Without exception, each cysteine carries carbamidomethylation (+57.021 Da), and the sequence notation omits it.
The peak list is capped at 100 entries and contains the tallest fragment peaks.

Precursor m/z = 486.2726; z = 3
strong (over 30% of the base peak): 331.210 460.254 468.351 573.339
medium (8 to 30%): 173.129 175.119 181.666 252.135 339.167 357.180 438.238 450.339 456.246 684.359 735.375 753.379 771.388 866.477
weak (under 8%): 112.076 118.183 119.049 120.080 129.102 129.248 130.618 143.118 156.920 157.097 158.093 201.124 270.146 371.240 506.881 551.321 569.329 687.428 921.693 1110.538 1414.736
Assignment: SPATVLDSILEGVR (99%)
Chemical formula: C63H109N17O22; Calculated mass: 1455.7933 Da; Precursor error: +1.8 ppm; Explained intensity: 71%; Cleavages seen: 9 of 13; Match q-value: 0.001; From protein: Indole-3-glycerol phosphate synthase (trpC, P9WFX7); Protein positions: 2-15; Protein's organism: Mycobacterium tuberculosis; Precursor neutral mass: 1455.796 Da
Marked peaks:
ion	m/z
a2	157.097
y1-NH3	158.093
TV-CO internal	173.129
y1	175.119
TV internal	201.124
PAT-H2O internal	252.135
PAT internal	270.146
y3	331.210
b4-H2O	339.167
b4	357.180
b5-H2O	438.238
b5	456.246
y4	460.254
b6-H2O	551.321
b6	569.329
y5	573.339
b7	684.359
b8-H2O	753.379
b8	771.388
b9-H2O	866.477

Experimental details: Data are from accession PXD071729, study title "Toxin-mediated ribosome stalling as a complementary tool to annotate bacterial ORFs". The sample derives from Mycobacterium tuberculosis H37Rv. Enzyme used for proteolysis: trypsin. Measurements were performed with Orbitrap Eclipse as the instrument.